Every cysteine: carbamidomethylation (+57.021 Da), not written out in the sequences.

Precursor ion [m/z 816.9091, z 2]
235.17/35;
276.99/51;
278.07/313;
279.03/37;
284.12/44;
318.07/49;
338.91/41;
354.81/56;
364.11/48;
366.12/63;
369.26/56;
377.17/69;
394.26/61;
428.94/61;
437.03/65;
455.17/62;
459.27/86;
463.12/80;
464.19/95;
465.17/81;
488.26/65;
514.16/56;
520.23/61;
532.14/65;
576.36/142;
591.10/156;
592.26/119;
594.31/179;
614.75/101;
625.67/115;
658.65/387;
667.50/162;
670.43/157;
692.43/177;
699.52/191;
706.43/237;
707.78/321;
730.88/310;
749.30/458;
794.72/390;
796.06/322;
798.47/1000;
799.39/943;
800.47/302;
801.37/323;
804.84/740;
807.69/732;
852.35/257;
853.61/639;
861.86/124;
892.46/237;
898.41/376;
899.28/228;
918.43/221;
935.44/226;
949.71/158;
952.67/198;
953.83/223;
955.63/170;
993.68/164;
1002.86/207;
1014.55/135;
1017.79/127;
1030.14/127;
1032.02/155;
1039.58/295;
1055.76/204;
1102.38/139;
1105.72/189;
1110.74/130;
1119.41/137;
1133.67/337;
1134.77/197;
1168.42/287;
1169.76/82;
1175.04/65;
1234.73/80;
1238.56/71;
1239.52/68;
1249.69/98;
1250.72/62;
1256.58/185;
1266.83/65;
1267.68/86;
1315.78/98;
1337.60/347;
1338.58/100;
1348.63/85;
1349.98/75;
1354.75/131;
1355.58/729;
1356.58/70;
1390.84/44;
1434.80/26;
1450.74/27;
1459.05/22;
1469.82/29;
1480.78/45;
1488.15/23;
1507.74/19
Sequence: FAFVEFADQNSVPR(+6)
Confidence in the match: 99%
Chemical formula: C69[13C]6H107N19O22
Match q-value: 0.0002
Protein: Splicing regulatory glutamine/lysine-rich protein 1 (SREK1, Q8WXA9)
Protein positions: 108-121
Species: Homo sapiens
Measured neutral mass: 1631.804 Da
Order not fixed by the main ion series: F1-A2, A7-D8, Q9-N10, P13-R14
Peak labels: 278.07: y2, 366.12: b3, 377.17: y3, 464.19: y4, 520.23: y9 2+, 594.31: b5, 706.43: y6, 707.78: y12 2+, 807.69: precursor-H2O 2+, 892.46: y8, 1039.58: y9, 1168.42: y10, 1238.56: b11-H2O, 1249.69: y11-H2O, 1256.58: b11, 1267.68: y11, 1337.60: b12-H2O, 1355.58: b12, 1356.58: b12 13C, 1434.80: b13-H2O

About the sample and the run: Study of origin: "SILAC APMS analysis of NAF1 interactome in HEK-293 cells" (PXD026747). Source organism: Homo sapiens. Protease used: trypsin. The spectra were recorded on LTQ Orbitrap Elite. Expect fragment mass errors of up to 0.5 m/z.